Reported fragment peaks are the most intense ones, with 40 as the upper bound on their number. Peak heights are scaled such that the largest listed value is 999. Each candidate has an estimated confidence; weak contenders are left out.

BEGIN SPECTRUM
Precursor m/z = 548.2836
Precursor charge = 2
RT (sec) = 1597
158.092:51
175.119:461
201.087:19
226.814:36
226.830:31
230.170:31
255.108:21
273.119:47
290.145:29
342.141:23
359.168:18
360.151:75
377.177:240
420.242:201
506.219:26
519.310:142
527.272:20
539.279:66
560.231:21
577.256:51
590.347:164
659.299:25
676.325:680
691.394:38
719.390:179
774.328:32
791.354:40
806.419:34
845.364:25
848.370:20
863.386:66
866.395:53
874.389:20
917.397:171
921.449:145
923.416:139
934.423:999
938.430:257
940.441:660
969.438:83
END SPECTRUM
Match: (tmtpro)-DVAESDR
Estimated probability: 0.99
Calculated mass: 1094.5529 Da
Order taken from the database: none
Peak annotations:
676.33  y6
175.12  y1
377.18  y3
420.24  b1
719.39  b4
590.35  b3
921.45  b6
519.31  b2
360.15  y3-NH3
539.28  parent-H2O(2+)
158.09  y1-NH3
577.26  y5
273.12  y2-NH3
691.39  a4
806.42  b5
290.15  y2
506.22  y4
659.30  y6-NH3
560.23  y5-NH3
201.09  int(AE)
359.17  y3-H2O

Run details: Digestion of the proteins employed trypsin. Mass spectrometer used: Orbitrap Fusion Lumos.